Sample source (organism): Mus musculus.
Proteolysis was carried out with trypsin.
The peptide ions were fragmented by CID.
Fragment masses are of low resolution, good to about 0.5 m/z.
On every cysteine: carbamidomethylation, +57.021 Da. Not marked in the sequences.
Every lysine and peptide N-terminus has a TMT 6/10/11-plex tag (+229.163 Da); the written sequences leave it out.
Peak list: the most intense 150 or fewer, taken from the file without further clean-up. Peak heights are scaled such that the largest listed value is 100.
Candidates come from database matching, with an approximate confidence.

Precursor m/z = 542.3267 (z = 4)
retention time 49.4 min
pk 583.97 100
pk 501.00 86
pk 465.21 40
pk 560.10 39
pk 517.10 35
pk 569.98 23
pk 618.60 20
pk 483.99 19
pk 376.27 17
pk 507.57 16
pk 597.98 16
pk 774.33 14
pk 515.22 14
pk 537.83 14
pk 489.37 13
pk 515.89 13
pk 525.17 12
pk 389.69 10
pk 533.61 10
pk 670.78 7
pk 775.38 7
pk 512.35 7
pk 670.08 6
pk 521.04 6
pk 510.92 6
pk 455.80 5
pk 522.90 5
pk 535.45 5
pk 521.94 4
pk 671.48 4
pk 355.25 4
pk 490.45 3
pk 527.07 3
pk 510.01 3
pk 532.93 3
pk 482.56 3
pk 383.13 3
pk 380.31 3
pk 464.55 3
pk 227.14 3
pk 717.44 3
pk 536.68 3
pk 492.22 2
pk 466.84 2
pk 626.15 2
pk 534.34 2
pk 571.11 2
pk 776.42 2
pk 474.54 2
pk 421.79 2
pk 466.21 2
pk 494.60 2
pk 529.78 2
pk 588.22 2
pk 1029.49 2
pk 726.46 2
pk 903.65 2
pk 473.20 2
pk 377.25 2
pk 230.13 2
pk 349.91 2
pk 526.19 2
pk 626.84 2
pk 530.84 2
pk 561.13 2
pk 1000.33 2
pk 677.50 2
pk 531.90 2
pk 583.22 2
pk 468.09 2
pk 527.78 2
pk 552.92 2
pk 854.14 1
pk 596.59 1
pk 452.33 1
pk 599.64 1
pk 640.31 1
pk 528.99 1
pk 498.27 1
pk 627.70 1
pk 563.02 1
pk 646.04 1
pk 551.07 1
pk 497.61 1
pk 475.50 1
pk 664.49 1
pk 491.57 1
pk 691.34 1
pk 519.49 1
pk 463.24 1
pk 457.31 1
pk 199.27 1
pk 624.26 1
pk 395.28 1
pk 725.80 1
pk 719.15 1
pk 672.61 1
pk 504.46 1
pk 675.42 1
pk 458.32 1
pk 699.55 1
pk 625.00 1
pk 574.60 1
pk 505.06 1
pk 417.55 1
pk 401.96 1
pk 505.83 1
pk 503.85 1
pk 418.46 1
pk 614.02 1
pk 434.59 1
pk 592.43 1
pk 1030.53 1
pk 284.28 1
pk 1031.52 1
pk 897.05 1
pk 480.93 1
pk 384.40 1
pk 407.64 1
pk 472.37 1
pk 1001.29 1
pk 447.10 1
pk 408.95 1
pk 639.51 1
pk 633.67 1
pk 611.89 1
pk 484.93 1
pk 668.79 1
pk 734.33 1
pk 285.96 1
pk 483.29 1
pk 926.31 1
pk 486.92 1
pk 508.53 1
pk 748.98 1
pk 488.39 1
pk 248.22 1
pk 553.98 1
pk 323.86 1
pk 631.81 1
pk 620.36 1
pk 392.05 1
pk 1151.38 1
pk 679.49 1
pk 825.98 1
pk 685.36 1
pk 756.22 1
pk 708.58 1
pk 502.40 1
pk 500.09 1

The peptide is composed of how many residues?
Residues: 14.

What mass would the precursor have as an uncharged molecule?
Neutral mass: 2165.278 Da; formula: (m/z − 1.00728) × 4.

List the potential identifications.
KSGAQVHPEGVELK (confident, 99%)

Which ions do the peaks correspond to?
m/z 376.27: y1
m/z 377.25: y1 M+1
m/z 389.69: b7(3+)
m/z 465.21: b9(3+)
m/z 483.99: b10(3+)
m/z 489.37: y2
m/z 490.45: y2 M+1
m/z 501.00: y7(2+)
m/z 515.22: b6(2+)
m/z 517.10: b11(3+)
m/z 537.83: precursor-H2O(4+)
m/z 560.10: b12(3+)
m/z 583.97: b7(2+)
m/z 597.98: b13(3+)
m/z 618.60: y3
m/z 717.44: y4
m/z 774.33: y5
m/z 775.38: y5 M+1

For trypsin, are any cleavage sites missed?
The count is 1, after K1.